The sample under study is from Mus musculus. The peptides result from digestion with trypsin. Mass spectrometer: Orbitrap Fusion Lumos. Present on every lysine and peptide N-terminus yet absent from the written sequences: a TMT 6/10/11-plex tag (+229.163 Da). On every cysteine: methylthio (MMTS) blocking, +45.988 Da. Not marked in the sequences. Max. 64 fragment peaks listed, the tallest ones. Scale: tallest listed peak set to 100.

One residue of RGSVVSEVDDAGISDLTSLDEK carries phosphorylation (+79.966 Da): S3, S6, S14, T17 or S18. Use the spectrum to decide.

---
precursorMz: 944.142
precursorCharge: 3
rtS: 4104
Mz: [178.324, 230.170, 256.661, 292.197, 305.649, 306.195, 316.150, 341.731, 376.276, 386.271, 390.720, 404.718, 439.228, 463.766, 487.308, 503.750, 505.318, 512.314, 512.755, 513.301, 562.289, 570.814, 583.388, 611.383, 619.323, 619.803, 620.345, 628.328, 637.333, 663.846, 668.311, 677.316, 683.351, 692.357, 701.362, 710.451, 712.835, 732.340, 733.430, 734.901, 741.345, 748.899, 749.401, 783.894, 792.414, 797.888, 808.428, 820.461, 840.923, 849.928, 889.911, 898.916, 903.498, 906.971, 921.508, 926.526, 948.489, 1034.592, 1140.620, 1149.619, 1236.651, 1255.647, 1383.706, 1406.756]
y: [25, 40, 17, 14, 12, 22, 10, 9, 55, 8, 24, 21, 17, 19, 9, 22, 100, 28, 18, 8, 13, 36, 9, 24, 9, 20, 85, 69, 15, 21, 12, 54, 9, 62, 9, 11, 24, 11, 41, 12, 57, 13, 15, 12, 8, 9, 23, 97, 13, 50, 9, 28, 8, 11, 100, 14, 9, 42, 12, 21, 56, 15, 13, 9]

S3 carries the modification: RGS(ph)VVSEVDDAGISDLTSLDEK. What is seen for b3++ at 305.649, b5++ at 404.718 and b5 at 808.428 fits S3 and does not fit S6. S3 fits b10++ at 677.316, b12++ at 741.345 and y9 at 1236.651; the alternative, S14, fails to. The assignment to S3 agrees with b12++ at 741.345, y6 at 921.508 and y9 at 1236.651, while the assignment to T17 does not.

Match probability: 99%
Peak identities: 376.276: y1 | 505.318: y2 | 620.345: y3 | 733.430: y4 | 820.461: y5 | 921.508: y6 | 1034.592: y7 | 1149.619: y8 | 1236.651: y9 | 1406.756: y11 | 386.271: b1 | 305.649: b3++ | 808.428: b5 | 404.718: b5++ | 512.755: b7++ | 562.289: b8++ | 619.803: b9++ | 677.316: b10++ | 712.835: b11++ | 741.345: b12++ | 797.888: b13++ | 898.916: b15++ | 487.308: y2-H2O | 903.498: y6-H2O | 512.314: b3-H3PO4 | 256.661: b3-H3PO4++ | 611.383: b4-H3PO4 | 306.195: b4-H3PO4++ | 710.451: b5-H3PO4 | 439.228: b6-H2O++ | 926.526: b7-H3PO4 | 463.766: b7-H3PO4++ | 503.750: b7-H2O++ | 513.301: b8-H3PO4++ | 1140.620: b9-H3PO4 | 570.814: b9-H3PO4++ | 1255.647: b10-H3PO4 | 628.328: b10-H3PO4++ | 668.311: b10-H2O++ | 663.846: b11-H3PO4++ | 1383.706: b12-H3PO4 | 692.357: b12-H3PO4++ | 732.340: b12-H2O++ | 748.899: b13-H3PO4++ | 792.414: b14-H3PO4++ | 849.928: b15-H3PO4++ | 889.911: b15-H2O++ | 316.150: internal-VSE | 230.170: cleaved tag | 749.401: b13-H3PO4++ M+1